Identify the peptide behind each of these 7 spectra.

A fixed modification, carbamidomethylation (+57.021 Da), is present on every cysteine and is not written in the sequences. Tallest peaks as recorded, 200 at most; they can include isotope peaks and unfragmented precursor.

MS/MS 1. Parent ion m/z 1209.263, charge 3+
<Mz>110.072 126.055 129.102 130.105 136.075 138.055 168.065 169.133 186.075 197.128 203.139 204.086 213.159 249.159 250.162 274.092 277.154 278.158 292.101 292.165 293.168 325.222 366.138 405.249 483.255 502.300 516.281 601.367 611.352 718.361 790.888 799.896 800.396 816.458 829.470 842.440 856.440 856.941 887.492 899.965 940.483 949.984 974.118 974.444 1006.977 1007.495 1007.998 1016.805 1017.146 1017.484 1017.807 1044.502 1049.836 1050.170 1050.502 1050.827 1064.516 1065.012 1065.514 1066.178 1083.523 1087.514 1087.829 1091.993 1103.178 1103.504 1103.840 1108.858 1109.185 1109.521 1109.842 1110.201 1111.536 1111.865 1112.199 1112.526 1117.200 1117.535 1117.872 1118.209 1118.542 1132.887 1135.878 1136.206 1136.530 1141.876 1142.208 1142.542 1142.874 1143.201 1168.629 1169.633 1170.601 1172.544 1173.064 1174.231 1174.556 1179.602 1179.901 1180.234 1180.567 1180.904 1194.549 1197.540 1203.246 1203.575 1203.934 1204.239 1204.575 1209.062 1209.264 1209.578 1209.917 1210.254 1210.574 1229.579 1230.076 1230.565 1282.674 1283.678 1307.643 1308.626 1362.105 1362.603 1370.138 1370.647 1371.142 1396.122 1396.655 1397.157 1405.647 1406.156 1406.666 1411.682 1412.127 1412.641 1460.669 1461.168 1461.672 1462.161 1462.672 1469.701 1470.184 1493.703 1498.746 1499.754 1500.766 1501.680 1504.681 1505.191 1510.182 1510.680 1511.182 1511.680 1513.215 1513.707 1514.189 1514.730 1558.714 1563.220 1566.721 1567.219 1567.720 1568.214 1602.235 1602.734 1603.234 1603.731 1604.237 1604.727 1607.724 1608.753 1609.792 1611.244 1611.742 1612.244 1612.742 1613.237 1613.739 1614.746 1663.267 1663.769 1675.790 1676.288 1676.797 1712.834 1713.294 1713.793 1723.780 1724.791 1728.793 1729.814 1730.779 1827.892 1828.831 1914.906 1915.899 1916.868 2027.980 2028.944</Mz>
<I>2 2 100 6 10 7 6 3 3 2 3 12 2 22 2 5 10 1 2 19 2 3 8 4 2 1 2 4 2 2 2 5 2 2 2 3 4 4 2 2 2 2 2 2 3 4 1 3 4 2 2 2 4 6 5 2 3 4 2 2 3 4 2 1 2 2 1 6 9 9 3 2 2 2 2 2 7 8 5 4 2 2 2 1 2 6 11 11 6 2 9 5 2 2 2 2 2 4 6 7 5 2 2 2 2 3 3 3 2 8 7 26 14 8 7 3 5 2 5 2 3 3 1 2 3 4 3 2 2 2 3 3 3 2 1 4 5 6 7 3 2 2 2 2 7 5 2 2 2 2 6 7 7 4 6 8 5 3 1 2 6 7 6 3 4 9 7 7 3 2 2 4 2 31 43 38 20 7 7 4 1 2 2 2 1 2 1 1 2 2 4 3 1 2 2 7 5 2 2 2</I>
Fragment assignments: H immonium at 110.072, Y immonium at 136.075, y2 at 203.139, a2 at 249.159, a2 iso1 at 250.162, b2 at 277.154, b2 iso1 at 278.158, internal KPV at 325.222, b3 at 405.249, internal PVSQA at 483.255, b4 at 502.300, b10(2+) at 516.281, b5 at 601.367, b15-18(2+) at 790.888, b15(2+) at 799.896, b15(2+) iso1 at 800.396, b7 at 816.458, y7 at 829.470, b16(2+) at 856.440, b16(2+) iso1 at 856.941, b8 at 887.492, b17(2+) at 899.965, b18-18(2+) at 940.483, b20(2+) at 1064.516, b20(2+) iso1 at 1065.012, b20(2+) iso2 at 1065.514, y10 at 1168.629, y10 iso1 at 1169.633, b22(2+) at 1172.544, parent-18(3+) at 1203.246, parent-18(3+) iso1 at 1203.575, parent(3+) at 1209.264, b23(2+) at 1229.579, b23(2+) iso1 at 1230.076, y11 at 1282.674, y11 iso1 at 1283.678, y25(2+) at 1370.138, y25(2+) iso1 at 1370.647, y25(2+) iso2 at 1371.142, y26-18(2+) at 1396.655, y26-18(2+) iso1 at 1397.157, y26(2+) at 1405.647, y26(2+) iso1 at 1406.156, y26(2+) iso2 at 1406.666, y27-18(2+) at 1460.669, y27-18(2+) iso1 at 1461.168, y27-18(2+) iso2 at 1461.672, y27-18(2+) iso3 at 1462.161, y27(2+) at 1469.701, y13 at 1498.746, y13 iso1 at 1499.754, y13 iso2 at 1500.766, y28-17(2+) at 1504.681, y28-17(2+) iso1 at 1505.191, y28(2+) at 1513.215, y28(2+) iso1 at 1513.707, y30-18(2+) at 1602.235, y30-17(2+) at 1602.734, y30-17(2+) iso1 at 1603.234, y30-17(2+) iso2 at 1603.731, y30-17(2+) iso3 at 1604.237, y30(2+) at 1611.244, y30(2+) iso1 at 1611.742, y30(2+) iso2 at 1612.244, y30(2+) iso3 at 1612.742, y15 at 1728.793, y16 at 1827.892, y17 at 1914.906, y17 iso1 at 1915.899, y18 at 2027.980
Putative IDs:
- IYKPVSQAGSQQSSHLSVDDSENPNQRELEVLA (very strong)

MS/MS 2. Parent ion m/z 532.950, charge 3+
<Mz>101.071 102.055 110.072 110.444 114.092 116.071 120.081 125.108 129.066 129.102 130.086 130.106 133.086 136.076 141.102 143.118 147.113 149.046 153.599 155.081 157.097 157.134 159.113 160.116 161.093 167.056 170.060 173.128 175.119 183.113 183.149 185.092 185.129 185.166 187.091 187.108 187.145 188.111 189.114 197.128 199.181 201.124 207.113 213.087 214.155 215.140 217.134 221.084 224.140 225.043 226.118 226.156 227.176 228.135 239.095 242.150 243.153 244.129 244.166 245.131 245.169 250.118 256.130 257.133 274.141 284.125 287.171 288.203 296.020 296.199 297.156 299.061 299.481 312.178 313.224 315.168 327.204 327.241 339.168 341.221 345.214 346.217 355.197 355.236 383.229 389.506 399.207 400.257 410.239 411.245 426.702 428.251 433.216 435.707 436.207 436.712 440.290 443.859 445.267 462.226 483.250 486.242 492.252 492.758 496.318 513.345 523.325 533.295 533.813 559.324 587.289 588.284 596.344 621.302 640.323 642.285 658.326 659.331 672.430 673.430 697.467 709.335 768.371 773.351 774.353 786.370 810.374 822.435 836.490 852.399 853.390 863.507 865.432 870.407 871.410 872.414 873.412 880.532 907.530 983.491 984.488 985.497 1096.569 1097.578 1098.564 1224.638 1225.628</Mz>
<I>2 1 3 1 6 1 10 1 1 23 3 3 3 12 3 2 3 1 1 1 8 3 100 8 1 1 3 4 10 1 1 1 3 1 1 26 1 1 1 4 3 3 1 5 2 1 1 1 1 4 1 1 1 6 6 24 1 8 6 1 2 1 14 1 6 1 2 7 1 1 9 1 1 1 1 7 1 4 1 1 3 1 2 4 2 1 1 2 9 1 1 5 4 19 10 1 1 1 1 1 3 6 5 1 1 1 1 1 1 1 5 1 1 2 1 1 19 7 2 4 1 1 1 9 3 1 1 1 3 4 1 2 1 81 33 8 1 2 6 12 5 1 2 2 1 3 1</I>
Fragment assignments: internal GA-28 at 101.071, H immonium at 110.072, internal GA at 129.066, internal VG-28 at 129.102, internal VG-28 iso1 at 130.106, internal VG at 157.097, internal AL-28 at 157.134, a2 at 159.113, a2 iso1 at 160.116, y1 at 175.119, internal PD-28 at 185.092, internal AL at 185.129, b2 at 187.108, b2 iso1 at 188.111, internal LL-28 at 199.181, internal PD at 213.087, internal SVG-18 at 226.118, internal LL at 227.176, internal VGA at 228.135, internal GAL at 242.150, internal GAL iso1 at 243.153, internal SVG at 244.129, internal SVG iso1 at 245.131, b3-18 at 256.130, b3-18 iso1 at 257.133, b3 at 274.141, internal PDA at 284.125, y2 at 312.178, internal SVGA at 315.168, internal VGAL at 341.221, b4-18 at 355.197, internal GALL at 355.236, y3 at 399.207, y8-18(2+) at 426.702, y8(2+) at 435.707, y8(2+) iso1 at 436.207, y8(2+) iso2 at 436.712, b6-18 at 483.250, y4 at 486.242, y9(2+) at 492.252, y9(2+) iso1 at 492.758, y5 at 587.289, b7-18 at 596.344, y6-18 at 640.323, y6 at 658.326, y6 iso1 at 659.331, y7 at 773.351, y7 iso1 at 774.353, y8-18 at 852.399, y8-17 at 853.390, y8 at 870.407, y8 iso1 at 871.410, y8 iso2 at 872.414, y8 iso3 at 873.412, y9 at 983.491, y9 iso1 at 984.488, y9 iso2 at 985.497, y10 at 1096.569, y12 at 1224.638
Putative IDs:
- SVSVGALLPDATSSHR (very strong)

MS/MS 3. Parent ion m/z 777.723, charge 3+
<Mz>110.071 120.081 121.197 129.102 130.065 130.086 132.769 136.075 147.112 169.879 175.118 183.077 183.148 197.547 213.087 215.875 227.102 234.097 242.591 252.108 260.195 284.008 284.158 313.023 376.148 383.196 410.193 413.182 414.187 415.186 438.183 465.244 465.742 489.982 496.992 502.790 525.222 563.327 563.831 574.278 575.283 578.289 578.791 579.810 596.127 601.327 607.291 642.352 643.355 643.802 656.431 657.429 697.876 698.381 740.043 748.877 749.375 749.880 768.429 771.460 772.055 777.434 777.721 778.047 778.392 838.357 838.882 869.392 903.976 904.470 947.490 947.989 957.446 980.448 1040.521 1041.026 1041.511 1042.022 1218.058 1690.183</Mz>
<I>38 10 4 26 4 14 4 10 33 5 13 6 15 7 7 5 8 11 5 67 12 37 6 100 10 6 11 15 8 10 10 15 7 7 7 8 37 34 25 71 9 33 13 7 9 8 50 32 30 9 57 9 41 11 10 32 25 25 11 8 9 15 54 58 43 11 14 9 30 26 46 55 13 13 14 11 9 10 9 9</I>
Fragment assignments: H immonium at 110.071, y1-18 at 129.102, y1-17 at 130.086, y1 at 147.112, b3-18 at 234.097, b3 at 252.108, y2 at 260.195, internal PSV at 284.158, a4 at 410.193, b4 at 438.183, b5 at 525.222, y10(2+) at 563.327, y10(2+) iso1 at 563.831, y6 at 656.431, y6 iso1 at 657.429, y13(2+) at 697.876, y13(2+) iso1 at 698.381, y7 at 771.460, parent-17(3+) at 772.055, parent(3+) at 777.721, b16(2+) at 838.357, y17(2+) at 903.976, y17(2+) iso1 at 904.470, y18(2+) at 947.490, y18(2+) iso1 at 947.989, y19(2+) at 1040.521, y19(2+) iso1 at 1041.026
Putative IDs:
- GGHWSPSLDGPDPEKDPSVLIK (strong)

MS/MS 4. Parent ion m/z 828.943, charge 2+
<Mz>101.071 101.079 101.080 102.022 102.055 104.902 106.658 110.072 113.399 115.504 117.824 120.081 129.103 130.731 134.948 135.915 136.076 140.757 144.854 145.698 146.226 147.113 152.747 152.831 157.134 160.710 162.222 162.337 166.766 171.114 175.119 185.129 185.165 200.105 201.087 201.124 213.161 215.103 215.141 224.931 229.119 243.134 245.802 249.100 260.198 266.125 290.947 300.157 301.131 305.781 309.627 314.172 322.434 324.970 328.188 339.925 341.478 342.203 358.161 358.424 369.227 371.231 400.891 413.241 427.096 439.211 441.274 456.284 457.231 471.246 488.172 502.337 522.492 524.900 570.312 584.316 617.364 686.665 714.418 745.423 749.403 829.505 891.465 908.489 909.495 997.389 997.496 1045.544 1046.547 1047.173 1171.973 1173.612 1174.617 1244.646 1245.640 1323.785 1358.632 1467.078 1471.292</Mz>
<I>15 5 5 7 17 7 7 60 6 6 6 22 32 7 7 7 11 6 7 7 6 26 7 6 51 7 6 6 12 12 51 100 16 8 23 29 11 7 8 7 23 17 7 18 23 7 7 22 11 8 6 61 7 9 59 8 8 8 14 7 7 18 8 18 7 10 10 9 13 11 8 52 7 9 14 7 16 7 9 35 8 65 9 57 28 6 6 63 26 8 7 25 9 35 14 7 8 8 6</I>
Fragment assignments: Q immonium at 101.071, E immonium at 102.055, H immonium at 110.072, Y immonium at 136.076, a2 at 157.134, internal VA at 171.114, y1 at 175.119, b2 at 185.129, internal AQ at 200.105, internal AE at 201.087, internal EV-28 at 201.124, internal TL at 215.141, internal EV at 229.119, internal QH at 266.125, internal AEV at 300.157, internal HY at 301.131, b3 at 314.172, b4 at 413.241, y4 at 502.337, y5 at 617.364, y6 at 745.423, b7 at 749.403, y7-17 at 891.465, y7 at 908.489, y7 iso1 at 909.495, y8 at 1045.544, y8 iso1 at 1046.547, y9 at 1173.612, y9 iso1 at 1174.617, y10 at 1244.646, y10 iso1 at 1245.640
Putative IDs:
- LAEVAQHYQDTLIR (very strong)

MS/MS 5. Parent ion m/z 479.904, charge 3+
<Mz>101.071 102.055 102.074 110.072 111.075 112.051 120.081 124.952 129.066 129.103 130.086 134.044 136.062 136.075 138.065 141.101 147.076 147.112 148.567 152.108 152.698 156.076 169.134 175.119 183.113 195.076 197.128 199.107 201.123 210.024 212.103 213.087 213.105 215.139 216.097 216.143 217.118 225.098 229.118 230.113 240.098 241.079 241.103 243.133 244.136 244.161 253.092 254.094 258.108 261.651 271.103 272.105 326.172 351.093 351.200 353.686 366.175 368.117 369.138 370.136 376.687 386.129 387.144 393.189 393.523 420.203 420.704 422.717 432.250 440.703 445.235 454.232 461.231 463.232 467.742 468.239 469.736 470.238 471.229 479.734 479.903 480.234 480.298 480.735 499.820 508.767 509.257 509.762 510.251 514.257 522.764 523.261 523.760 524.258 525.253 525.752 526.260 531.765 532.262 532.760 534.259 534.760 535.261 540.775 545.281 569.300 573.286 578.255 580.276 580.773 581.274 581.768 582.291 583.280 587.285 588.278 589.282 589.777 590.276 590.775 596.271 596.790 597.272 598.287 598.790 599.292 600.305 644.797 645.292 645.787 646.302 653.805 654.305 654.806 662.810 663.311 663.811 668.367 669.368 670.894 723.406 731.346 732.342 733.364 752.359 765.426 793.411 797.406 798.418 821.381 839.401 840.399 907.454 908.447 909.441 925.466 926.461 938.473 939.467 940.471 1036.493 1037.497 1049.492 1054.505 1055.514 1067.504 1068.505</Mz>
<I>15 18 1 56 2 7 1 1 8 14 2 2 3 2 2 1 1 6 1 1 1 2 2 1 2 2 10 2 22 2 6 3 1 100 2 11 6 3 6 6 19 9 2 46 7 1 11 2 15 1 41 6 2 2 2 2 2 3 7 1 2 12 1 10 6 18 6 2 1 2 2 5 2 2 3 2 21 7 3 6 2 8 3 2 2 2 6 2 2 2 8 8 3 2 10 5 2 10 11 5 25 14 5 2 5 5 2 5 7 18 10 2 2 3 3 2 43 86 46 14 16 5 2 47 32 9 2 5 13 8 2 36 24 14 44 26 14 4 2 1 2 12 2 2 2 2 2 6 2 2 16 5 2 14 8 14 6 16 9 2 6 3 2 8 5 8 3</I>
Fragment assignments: Q immonium at 101.071, E immonium at 102.055, Q immonium iso1 at 102.074, H immonium at 110.072, H immonium iso1 at 111.075, y1 at 134.044, internal EV-28 at 201.123, a2 at 215.139, a2 iso1 at 216.143, internal EV at 229.118, internal EQ-28 at 230.113, internal EQ-18 at 240.098, internal EQ-18 iso1 at 241.103, b2 at 243.133, b2 iso1 at 244.136, y2-18 at 253.092, y2-18 iso1 at 254.094, internal EQ at 258.108, y2 at 271.103, y2 iso1 at 272.105, internal PID at 326.172, internal IDH at 366.175, y3-18 at 368.117, y6(2+) at 376.687, y3 at 386.129, y7(2+) at 420.203, y7(2+) iso1 at 420.704, internal PIDH at 463.232, y8(2+) at 469.736, y8(2+) iso1 at 470.238, parent(3+) at 479.903, y9-18(2+) at 525.253, y9-18(2+) iso1 at 525.752, y9(2+) at 534.259, y9(2+) iso1 at 534.760, y9(2+) iso2 at 535.261, y5-18 at 578.255, y10-18(2+) at 589.282, y10-17(2+) at 589.777, y10-17(2+) iso1 at 590.276, y10-17(2+) iso2 at 590.775, y5 at 596.271, y5 iso1 at 597.272, y10(2+) at 598.287, y10(2+) iso1 at 598.790, y10(2+) iso2 at 599.292, y11-18(2+) at 653.805, y11-18(2+) iso1 at 654.305, y11-18(2+) iso2 at 654.806, y11(2+) at 662.810, y11(2+) iso1 at 663.311, y11(2+) iso2 at 663.811, y6 at 752.359, y7-18 at 821.381, y7 at 839.401, y7 iso1 at 840.399, y8 at 938.473, y8 iso1 at 939.467, y8 iso2 at 940.471, y9-18 at 1049.492, y9 at 1067.504, y9 iso1 at 1068.505
Putative IDs:
- LEQEVSRPIDHD (very strong)

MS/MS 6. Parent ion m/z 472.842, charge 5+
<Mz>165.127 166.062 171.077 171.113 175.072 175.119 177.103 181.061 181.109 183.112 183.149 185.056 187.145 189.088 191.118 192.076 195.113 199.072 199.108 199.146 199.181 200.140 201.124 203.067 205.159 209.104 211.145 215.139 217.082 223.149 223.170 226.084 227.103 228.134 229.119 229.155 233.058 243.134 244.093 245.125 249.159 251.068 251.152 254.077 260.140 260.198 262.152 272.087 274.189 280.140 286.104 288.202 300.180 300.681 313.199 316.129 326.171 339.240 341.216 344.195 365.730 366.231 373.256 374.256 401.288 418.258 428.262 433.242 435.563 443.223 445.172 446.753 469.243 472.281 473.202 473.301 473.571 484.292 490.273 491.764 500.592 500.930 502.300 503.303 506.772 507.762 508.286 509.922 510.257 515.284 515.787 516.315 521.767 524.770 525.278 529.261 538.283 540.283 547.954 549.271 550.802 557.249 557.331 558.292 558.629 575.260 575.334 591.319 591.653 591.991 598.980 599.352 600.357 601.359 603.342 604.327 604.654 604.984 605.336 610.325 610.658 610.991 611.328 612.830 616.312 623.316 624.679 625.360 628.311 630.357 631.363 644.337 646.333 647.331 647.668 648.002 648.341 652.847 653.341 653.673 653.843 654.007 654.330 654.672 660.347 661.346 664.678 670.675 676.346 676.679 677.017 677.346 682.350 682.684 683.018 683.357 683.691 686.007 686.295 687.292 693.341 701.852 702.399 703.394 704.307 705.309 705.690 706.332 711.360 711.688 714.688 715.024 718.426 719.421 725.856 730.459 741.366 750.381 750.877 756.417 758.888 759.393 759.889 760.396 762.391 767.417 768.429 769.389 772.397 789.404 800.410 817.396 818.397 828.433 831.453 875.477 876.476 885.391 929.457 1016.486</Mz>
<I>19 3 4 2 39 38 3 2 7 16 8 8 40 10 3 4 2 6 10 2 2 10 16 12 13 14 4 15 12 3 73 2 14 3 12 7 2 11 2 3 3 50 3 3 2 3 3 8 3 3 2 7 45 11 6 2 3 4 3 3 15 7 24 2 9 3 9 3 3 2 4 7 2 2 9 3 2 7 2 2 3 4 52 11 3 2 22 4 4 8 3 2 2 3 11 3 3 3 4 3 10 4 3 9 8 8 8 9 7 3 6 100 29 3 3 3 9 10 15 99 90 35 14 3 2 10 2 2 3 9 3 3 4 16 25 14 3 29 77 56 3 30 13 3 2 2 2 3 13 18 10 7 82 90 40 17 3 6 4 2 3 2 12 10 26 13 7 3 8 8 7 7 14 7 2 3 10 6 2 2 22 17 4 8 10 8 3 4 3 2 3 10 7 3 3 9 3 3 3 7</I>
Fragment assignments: y1 at 175.119, a2 at 201.124, b2 at 229.119, y2-17 at 245.125, y2 at 262.152, internal GVR at 313.199, y3-17 at 344.195, y11(3+) at 435.563, y7(2+) at 446.753, parent-18(5+) at 469.243, y4-18 at 490.273, y8-17(2+) at 506.772, y4 at 508.286, y8(2+) at 515.284, y8(2+) iso1 at 515.787, y9(2+) at 550.802, y14(3+) at 558.292, y14(3+) iso1 at 558.629, y15(3+) at 591.319, y15(3+) iso1 at 591.653, y15(3+) iso2 at 591.991, y16(3+) at 610.325, y16(3+) iso1 at 610.658, y16(3+) iso2 at 610.991, y16(3+) iso3 at 611.328, y5 at 623.316, y11-17(2+) at 644.337, y11(2+) at 652.847, y17(3+) at 653.341, y17(3+) iso1 at 653.673, y17(3+) iso2 at 654.007, y18(3+) at 682.350, y18(3+) iso1 at 682.684, y18(3+) iso2 at 683.018, y18(3+) iso3 at 683.357, y12-17(2+) at 701.852, y19(3+) at 711.360, y19(3+) iso1 at 711.688, y13-17(2+) at 750.381, y13-17(2+) iso1 at 750.877, y13(2+) at 758.888, y13(2+) iso1 at 759.393, y13(2+) iso2 at 759.889, y6-17 at 762.391, y7-17 at 875.477, y7-17 iso1 at 876.476
Putative IDs:
- IDSSEGVRPDGFAHIRDFVSR (very strong)

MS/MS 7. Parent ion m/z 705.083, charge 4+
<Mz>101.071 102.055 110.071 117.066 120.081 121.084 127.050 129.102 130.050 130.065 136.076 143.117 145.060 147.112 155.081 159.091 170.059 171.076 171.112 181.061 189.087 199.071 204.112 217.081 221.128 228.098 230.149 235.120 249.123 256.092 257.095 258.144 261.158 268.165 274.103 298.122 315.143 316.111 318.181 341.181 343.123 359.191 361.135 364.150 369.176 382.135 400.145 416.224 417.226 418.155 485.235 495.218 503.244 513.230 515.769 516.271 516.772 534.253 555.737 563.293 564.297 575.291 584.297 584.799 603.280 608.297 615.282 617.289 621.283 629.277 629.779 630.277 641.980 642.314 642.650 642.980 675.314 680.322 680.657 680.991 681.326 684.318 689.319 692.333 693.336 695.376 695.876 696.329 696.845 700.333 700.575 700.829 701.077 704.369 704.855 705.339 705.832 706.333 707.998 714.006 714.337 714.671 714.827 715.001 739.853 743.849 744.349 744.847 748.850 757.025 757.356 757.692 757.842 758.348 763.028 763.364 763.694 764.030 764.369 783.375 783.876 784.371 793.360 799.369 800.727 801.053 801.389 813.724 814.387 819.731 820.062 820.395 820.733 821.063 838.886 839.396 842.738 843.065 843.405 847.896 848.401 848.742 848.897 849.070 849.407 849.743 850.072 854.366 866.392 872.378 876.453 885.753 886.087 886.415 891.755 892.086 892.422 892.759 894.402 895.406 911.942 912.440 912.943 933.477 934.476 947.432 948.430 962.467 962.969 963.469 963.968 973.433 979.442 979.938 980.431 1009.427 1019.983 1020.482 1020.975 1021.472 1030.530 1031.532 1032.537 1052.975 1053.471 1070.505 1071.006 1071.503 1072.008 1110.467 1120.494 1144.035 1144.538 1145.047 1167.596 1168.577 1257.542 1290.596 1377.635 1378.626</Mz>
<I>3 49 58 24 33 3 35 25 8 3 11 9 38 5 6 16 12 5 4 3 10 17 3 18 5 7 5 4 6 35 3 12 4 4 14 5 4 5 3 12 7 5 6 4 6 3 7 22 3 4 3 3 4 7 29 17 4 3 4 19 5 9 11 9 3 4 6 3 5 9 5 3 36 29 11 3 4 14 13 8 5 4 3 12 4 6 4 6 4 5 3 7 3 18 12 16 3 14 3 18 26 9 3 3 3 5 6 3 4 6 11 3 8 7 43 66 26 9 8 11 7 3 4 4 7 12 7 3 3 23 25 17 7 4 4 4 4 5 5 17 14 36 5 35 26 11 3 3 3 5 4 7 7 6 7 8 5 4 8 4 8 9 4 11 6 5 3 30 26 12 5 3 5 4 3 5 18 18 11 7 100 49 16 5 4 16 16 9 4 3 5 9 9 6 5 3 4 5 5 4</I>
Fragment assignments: E immonium at 102.055, H immonium at 110.071, a2 at 117.066, F immonium at 120.081, F immonium iso1 at 121.084, b2-18 at 127.050, internal GI-28 at 143.117, b2 at 145.060, internal PG at 155.081, internal GI at 171.112, internal SE-28 at 189.087, internal SE-18 at 199.071, internal SE at 217.081, internal FT-28 at 221.128, internal TK at 230.149, internal HP at 235.120, internal FT at 249.123, b3-18 at 256.092, b3-18 iso1 at 257.095, internal KE at 258.144, internal IF at 261.158, internal PGI at 268.165, b3 at 274.103, internal GIF at 318.181, internal TKE-18 at 341.181, b4-18 at 343.123, internal TKE at 359.191, b4 at 361.135, internal FTN(+0.98) at 364.150, b5-18 at 400.145, y4 at 416.224, y4 iso1 at 417.226, b5 at 418.155, b6-18 at 513.230, y10(2+) at 515.769, y10(2+) iso1 at 516.271, y10(2+) iso2 at 516.772, y5 at 563.293, y5 iso1 at 564.297, y11-18(2+) at 575.291, y11(2+) at 584.297, y11(2+) iso1 at 584.799, y17(3+) at 608.297, y18(3+) at 641.980, y18(3+) iso1 at 642.314, y18(3+) iso2 at 642.650, y18(3+) iso3 at 642.980, y6-17 at 675.314, y19(3+) at 680.322, y19(3+) iso1 at 680.657, y19(3+) iso2 at 680.991, y19(3+) iso3 at 681.326, y6 at 692.333, y6 iso1 at 693.336, parent-18(4+) at 700.575, parent-17(4+) at 700.829, parent-17(4+) iso1 at 701.077, y20(3+) at 714.006, y20(3+) iso1 at 714.337, y20(3+) iso2 at 714.671, y20(3+) iso3 at 715.001, y14(2+) at 739.853, y21(3+) at 763.028, y21(3+) iso1 at 763.364, y21(3+) iso2 at 763.694, y21(3+) iso3 at 764.030, y15(2+) at 783.375, y15(2+) iso1 at 783.876, y22(3+) at 800.727, y23(3+) at 819.731, y23(3+) iso1 at 820.062, y23(3+) iso2 at 820.395, y23(3+) iso3 at 820.733, y16-18(2+) at 838.886, y16(2+) at 847.896, y16(2+) iso1 at 848.401, y24(3+) at 848.742, y16(2+) iso2 at 848.897, y24(3+) iso1 at 849.070, y24(3+) iso2 at 849.407, y24(3+) iso3 at 849.743, y8 at 876.453, y25(3+) at 891.755, y25(3+) iso1 at 892.086, y25(3+) iso2 at 892.422, y25(3+) iso3 at 892.759, b17(2+) at 894.402, y17(2+) at 911.942, y17(2+) iso1 at 912.440, y17(2+) iso2 at 912.943, y9 at 933.477, y9 iso1 at 934.476, y18(2+) at 962.467, y18(2+) iso1 at 962.969, y18(2+) iso2 at 963.469, y18(2+) iso3 at 963.968, y19(2+) at 1019.983, y19(2+) iso1 at 1020.482, y19(2+) iso2 at 1020.975, y19(2+) iso3 at 1021.472, y10 at 1030.530, y10 iso1 at 1031.532, y10 iso2 at 1032.537, y20(2+) at 1070.505, y20(2+) iso1 at 1071.006, y20(2+) iso2 at 1071.503, y20(2+) iso3 at 1072.008, y21(2+) at 1144.035, y21(2+) iso1 at 1144.538, y21(2+) iso2 at 1145.047, y11 at 1167.596
Putative IDs:
- GSESGIFTN(+0.98)TKESSSHHPGIAEFPSRG (very strong)

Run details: Species sampled: Homo sapiens. Peptide fragmentation: HCD.